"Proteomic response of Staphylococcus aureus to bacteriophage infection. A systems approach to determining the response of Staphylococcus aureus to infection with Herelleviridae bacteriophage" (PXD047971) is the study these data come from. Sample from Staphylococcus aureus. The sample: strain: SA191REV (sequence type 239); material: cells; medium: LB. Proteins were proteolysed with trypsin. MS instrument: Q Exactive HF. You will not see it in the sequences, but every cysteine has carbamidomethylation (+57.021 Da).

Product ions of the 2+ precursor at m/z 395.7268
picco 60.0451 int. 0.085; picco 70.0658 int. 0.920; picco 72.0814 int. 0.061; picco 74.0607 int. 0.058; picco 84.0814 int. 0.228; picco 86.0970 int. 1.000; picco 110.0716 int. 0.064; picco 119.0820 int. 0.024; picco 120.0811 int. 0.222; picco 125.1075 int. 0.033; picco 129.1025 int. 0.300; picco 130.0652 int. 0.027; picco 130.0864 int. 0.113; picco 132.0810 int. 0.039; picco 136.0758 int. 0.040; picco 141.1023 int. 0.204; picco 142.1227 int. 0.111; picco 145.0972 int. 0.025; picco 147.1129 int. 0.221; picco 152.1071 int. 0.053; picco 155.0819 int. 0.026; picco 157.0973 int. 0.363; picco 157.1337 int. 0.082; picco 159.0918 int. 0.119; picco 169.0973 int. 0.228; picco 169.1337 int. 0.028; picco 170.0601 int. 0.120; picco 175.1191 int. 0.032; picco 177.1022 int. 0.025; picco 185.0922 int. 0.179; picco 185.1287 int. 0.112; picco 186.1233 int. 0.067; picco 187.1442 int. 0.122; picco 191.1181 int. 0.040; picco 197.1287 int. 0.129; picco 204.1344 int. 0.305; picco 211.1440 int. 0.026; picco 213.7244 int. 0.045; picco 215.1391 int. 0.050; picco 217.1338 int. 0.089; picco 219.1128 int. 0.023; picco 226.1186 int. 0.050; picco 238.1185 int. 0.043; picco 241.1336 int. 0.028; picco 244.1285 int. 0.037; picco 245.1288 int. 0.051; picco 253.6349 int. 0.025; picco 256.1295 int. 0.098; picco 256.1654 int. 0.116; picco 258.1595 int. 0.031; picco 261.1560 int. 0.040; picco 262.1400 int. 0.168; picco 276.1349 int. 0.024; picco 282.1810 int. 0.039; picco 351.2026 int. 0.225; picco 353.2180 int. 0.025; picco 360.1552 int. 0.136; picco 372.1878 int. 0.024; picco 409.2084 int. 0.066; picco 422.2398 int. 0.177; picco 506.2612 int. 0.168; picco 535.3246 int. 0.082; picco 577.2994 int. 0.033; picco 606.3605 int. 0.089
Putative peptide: SPAIAFGK
Confidence in the match: confident, 99%
Other possibilities: none close
PTMs: none
Molecular formula: C37H59N9O10
Precursor error: +0.7 ppm
Explained intensity: 72%
Backbone bonds with an ion: 6 of 7
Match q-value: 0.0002
Matched peaks: 60.0451 [a1] | 70.0658 [immonium P] | 84.0814 [immonium K-NH3] | 86.0970 [immonium L/I] | 120.0811 [immonium F] | 129.1025 [y1-H2O] | 130.0864 [y1-NH3] | 141.1023 [int. PA-CO] | 147.1129 [y1] | 157.0973 [a2] | 157.1337 [int. AI-CO] | 169.0973 [int. PA] | 185.0922 [b2] | 185.1287 [int. AI] | 186.1233 [y2-H2O] | 191.1181 [int. AF-CO] | 204.1344 [y2] | 219.1128 [int. AF] | 238.1185 [b3-H2O] | 256.1295 [b3] | 256.1654 [int. AIA] | 276.1349 [int. AFG] | 282.1810 [int. PAI] | 351.2026 [y3] | 353.2180 [int. PAIA] | 422.2398 [y4] | 535.3246 [y5] | 606.3605 [y6]